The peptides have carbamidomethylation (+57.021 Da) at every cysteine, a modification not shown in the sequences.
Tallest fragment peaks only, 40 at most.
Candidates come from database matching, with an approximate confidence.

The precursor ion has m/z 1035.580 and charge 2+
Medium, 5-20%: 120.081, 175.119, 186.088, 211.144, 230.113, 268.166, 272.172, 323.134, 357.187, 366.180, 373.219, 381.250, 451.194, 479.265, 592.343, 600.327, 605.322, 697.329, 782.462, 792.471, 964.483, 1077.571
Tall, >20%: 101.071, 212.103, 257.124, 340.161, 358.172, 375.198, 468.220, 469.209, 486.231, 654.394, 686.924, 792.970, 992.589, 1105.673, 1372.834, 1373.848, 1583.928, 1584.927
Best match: AGQTQPNPGILPIQPALTPR picked at isotope +1 (0.90)
PTMs: none | Calculated monoisotopic mass: 2068.1429 Da | Matched intensity: 89% | Bonds covered: 10 of 19 | Measured neutral mass: 2069.145 Da (M+1 peak)
Ions assigned: y1 = 175.119, y2 = 272.172, y3 = 373.219, y6 = 654.394, y9 = 992.589, y10 = 1105.673, y13 = 1372.834, y13++ = 686.924, y15 = 1583.928, y15++ = 792.471, b3 = 257.124, b4 = 358.172, b5 = 486.231, b7 = 697.329, b10 = 964.483, b11 = 1077.571, b4-H2O = 340.161, b5-H2O = 468.220, b5-NH3 = 469.209, a2 = 101.071, internal GQ = 186.088, internal LP = 211.144, internal PN = 212.103, internal QT = 230.113, internal PGI = 268.166, internal PNPG = 366.180, internal PGIL = 381.250, internal PNPGI = 479.265, internal PNPGIL = 592.343, y15++ 13C = 792.970, y13 13C = 1373.848, y15 13C = 1584.927

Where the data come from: This sample is of Homo sapiens origin. The sample: material: prostate tissue, formalin-fixed paraffin-embedded; method: Super-SILAC spike-in standard, SAX fractionation, Q Exactive; extract: whole cell protein extract, FASP digest. Proteolysis was carried out with trypsin. Acquired with HCD fragmentation.